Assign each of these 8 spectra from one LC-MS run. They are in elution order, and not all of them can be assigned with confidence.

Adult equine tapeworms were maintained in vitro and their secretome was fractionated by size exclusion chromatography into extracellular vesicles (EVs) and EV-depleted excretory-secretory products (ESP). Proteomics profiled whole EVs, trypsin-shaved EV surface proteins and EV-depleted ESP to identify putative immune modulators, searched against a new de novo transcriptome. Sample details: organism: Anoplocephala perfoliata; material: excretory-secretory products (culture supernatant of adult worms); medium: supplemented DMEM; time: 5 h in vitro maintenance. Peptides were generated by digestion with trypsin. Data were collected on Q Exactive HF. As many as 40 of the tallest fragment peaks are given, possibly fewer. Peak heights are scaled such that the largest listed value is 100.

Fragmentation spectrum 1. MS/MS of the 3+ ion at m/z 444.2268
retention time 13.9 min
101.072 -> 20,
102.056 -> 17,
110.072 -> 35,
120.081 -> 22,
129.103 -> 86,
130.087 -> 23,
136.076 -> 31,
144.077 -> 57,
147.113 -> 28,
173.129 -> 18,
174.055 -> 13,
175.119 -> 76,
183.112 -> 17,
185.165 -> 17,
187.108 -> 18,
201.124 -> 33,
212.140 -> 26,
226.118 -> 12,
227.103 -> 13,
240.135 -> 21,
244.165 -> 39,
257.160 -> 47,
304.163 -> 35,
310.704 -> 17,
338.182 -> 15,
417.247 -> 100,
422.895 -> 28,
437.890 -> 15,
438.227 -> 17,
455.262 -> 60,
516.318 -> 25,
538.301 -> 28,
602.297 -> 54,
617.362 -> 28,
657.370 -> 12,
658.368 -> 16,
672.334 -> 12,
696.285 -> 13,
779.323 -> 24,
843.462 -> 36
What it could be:
1. QDDKPETVLER isolated at M+1 - 0.99
Intensity explained: 32% | Order taken from the database: Q1-K4, P5-E6
Fragment assignments:
- a1, 101.072
- imm(E), 102.056
- y1, 175.119
- y2, 304.163
- y3, 417.247
- p-H2O+++, 437.890
- p-H2O+++ 13C, 438.227
- y4, 516.318
- y5, 617.362
- b6-NH3, 696.285
- y7, 843.462

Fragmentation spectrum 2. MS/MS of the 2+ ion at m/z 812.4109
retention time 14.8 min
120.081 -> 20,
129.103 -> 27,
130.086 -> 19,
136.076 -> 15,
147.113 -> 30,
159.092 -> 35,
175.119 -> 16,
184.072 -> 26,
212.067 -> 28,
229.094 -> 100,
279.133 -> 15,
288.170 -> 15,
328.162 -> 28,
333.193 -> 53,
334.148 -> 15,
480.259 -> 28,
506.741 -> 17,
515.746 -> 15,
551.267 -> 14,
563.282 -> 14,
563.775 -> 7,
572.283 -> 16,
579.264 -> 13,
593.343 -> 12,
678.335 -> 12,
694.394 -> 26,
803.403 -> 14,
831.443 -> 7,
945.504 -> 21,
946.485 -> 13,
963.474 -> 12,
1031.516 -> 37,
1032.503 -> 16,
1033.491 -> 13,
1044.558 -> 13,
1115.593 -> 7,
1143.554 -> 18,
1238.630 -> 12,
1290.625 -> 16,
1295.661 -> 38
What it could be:
1. NNVGGHVNHTLFWK isolated at M+1 - 0.99
Intensity explained: 77% | Order taken from the database: G5-H6
Fragment assignments:
- imm(F), 120.081
- y1-H2O, 129.103
- y1-NH3, 130.086
- y1, 147.113
- imm(W), 159.092
- b2-NH3, 212.067
- b2, 229.094
- b3, 328.162
- y2, 333.193
- y3, 480.259
- b10-H2O++, 506.741
- b10++, 515.746
- a6, 551.267
- b11-H2O++, 563.282
- b11-NH3++, 563.775
- b11++, 572.283
- b6, 579.264
- y4, 593.343
- b7, 678.335
- y5, 694.394
- p-NH3++, 803.403
- y6, 831.443
- y7, 945.504
- y8, 1044.558
- b11, 1143.554
- y10, 1238.630
- b12, 1290.625
- y11, 1295.661

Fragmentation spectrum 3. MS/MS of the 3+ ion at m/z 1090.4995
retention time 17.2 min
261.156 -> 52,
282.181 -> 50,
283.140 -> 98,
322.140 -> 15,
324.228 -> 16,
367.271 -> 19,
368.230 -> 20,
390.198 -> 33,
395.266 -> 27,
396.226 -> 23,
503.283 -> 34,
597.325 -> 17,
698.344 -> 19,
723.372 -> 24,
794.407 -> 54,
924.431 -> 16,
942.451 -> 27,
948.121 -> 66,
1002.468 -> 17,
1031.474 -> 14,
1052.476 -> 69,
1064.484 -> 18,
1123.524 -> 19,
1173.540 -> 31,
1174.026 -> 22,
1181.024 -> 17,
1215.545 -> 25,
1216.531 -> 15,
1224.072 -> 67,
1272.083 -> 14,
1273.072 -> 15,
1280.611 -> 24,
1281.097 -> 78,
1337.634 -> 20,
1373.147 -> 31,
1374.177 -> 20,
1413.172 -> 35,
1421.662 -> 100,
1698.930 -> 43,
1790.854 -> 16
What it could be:
1. SEPIKGDVLN(deam)YDEVMERMDHFMDWLAK - 0.35
2. SEPIKGDVLNYDEVMERMDHFMDWLAK isolated at M+1 - 0.15
Fragment assignments for the first candidate:
- y20++, 1272.083

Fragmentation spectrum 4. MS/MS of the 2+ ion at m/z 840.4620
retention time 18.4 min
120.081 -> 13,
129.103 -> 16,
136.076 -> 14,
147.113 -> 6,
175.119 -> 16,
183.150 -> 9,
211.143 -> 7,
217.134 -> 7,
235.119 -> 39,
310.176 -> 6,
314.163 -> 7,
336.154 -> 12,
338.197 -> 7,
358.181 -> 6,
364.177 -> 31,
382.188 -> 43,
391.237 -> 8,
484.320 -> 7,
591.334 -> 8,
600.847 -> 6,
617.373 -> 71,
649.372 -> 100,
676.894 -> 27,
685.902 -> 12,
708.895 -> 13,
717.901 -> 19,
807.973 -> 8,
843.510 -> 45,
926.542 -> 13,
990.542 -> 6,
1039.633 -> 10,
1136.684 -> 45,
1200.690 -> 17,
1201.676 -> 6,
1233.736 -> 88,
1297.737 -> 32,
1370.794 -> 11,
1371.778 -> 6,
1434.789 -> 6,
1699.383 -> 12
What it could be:
1. FPHPPLM(ox)PVYPVLR isolated at M+1 - 0.99
Intensity explained: 82% | Order taken from the database: F1-P2, P5-L6, P8-Y10, P11-L13
Fragment assignments:
- imm(F), 120.081
- imm(Y), 136.076
- y1, 175.119
- int(PL-CO), 183.150
- int(PL), 211.143
- a2, 217.134
- int(PH), 235.119
- int(PLM(ox)), 358.181
- b3-H2O, 364.177
- b3, 382.188
- y4, 484.320
- y10++, 600.847
- y11-CH4SO++, 617.373
- y11++, 649.372
- y12-CH4SO++, 685.902
- y12++, 717.901
- y7, 843.510
- y8-CH4SO, 926.542
- y8, 990.542
- y9-CH4SO, 1039.633
- y10-CH4SO, 1136.684
- y10, 1200.690
- y11-CH4SO, 1233.736
- y11, 1297.737
- y12-CH4SO, 1370.794
- y12, 1434.789

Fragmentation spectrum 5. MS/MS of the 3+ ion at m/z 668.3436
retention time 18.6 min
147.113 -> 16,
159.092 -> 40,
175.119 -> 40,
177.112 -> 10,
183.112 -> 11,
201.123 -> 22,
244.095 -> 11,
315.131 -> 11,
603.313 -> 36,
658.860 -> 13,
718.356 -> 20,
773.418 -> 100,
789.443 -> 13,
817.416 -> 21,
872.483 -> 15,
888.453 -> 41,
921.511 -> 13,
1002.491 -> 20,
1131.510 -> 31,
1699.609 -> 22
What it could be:
1. ADRFDLVANQ(deam)VGLTTPER - 0.60
2. ADRFDLVANQVGLTTPER isolated at M+1 - 0.15
3. ADRFDLVAN(deam)QVGLTTPER - 0.10
Fragment assignments for the first candidate:
- y1, 175.119
- int(NQ(deam)), 244.095
- int(ANQ(deam)), 315.131
- y5, 603.313
- b6, 718.356
- y7, 773.418
- b7, 817.416
- y8, 872.483
- b8, 888.453
- b9, 1002.491

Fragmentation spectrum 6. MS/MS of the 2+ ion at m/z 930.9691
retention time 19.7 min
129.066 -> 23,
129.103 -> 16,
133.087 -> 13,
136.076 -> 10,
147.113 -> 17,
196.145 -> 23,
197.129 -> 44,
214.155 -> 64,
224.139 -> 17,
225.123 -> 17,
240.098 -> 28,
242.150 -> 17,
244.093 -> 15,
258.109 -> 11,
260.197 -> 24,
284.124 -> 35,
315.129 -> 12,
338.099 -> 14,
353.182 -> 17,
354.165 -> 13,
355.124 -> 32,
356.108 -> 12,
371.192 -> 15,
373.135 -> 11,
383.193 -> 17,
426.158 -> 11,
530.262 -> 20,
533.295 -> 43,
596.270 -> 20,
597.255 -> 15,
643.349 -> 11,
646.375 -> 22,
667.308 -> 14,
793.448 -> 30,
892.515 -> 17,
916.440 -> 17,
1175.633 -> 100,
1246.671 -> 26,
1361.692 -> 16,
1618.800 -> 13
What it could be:
1. QIEQDAPADVFISADLK isolated at M+1 - 0.99
Intensity explained: 81% | Order taken from the database: Q1-I2, P7-D9, S13-D15
Fragment assignments:
- y1-H2O, 129.103
- y1, 147.113
- a2, 214.155
- b2-H2O, 224.139
- b2-NH3, 225.123
- int(EQ-H2O), 240.098
- b2, 242.150
- int(QD), 244.093
- int(EQ), 258.109
- y2, 260.197
- int(DAP), 284.124
- int(QDA), 315.129
- b3-H2O, 353.182
- b3-NH3, 354.165
- int(EQD-H2O), 355.124
- b3, 371.192
- int(EQD), 373.135
- int(PADV), 383.193
- int(PADVF), 530.262
- y5, 533.295
- b5-H2O, 596.270
- b5-NH3, 597.255
- int(PADVFI), 643.349
- y6, 646.375
- b6-H2O, 667.308
- y7, 793.448
- y8, 892.515
- y11, 1175.633
- y12, 1246.671
- y13, 1361.692
- y15, 1618.800

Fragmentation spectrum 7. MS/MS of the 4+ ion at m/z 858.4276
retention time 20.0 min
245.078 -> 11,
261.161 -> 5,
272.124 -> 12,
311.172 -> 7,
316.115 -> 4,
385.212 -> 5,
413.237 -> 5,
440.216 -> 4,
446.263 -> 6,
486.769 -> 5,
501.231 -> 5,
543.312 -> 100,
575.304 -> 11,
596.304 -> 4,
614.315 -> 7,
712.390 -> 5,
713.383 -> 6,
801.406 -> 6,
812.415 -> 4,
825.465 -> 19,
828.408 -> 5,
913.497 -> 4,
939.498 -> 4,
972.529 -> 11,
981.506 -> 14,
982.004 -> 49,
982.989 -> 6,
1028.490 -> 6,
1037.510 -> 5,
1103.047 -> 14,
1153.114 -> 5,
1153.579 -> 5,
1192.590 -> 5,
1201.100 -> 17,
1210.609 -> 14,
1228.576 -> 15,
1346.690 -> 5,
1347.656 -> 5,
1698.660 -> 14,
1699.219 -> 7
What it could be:
1. TQDGVLVDEAPVNQPLEYLHGHN(deam)NLVEGLEK isolated at M+2 - 0.50
2. TQDGVLVDEAPVNQPLEYLHGHNN(deam)LVEGLEK isolated at M+2 - 0.40
Fragment assignments for the first candidate:
- int(DGV), 272.124
- int(PVN), 311.172
- int(DEA), 316.115
- y4, 446.263
- b5, 501.231
- y5, 575.304
- b6-H2O, 596.304
- b6, 614.315
- b7, 713.383
- y14++, 812.415
- b8, 828.408
- y17++, 982.004
- b10, 1028.490
- y18-NH3++, 1037.510
- y19++, 1103.047
- y10, 1153.579
- y11-H2O, 1192.590
- y21++, 1201.100
- y11, 1210.609
- y12, 1347.656

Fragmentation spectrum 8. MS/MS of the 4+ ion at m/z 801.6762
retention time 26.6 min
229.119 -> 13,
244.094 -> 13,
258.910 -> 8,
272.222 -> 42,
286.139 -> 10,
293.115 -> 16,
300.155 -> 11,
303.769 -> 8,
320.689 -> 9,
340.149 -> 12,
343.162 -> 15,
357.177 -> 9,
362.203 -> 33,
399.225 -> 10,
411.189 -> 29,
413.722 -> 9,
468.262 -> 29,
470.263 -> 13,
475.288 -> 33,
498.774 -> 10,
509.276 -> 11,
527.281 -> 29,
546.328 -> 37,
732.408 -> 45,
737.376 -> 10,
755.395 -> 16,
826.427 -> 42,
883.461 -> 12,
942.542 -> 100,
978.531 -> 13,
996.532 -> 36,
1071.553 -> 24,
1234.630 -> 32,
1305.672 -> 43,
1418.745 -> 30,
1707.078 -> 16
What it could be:
1. QIDAVIDALGVEAFNGAVIAYEPIWAIGTGK isolated at M+2 - 0.70
2. QIDAVIDALGVEAFN(deam)GAVIAYEPIWAIGTGK isolated at M+1 - 0.20
Fragment assignments for the first candidate:
- int(ID), 229.119
- int(DAV), 286.139
- int(YE), 293.115
- int(IDA), 300.155
- b3-NH3, 340.149
- b3, 357.177
- y4, 362.203
- int(IDAV), 399.225
- b4-NH3, 411.189
- int(PIWA), 468.262
- y5, 475.288
- b5-H2O, 509.276
- b5, 527.281
- y6, 546.328
- y7, 732.408
- b7-H2O, 737.376
- b7, 755.395
- b8, 826.427
- y9, 942.542
- b10-H2O, 978.531
- b10, 996.532
- y11, 1234.630
- y12, 1305.672
- y13, 1418.745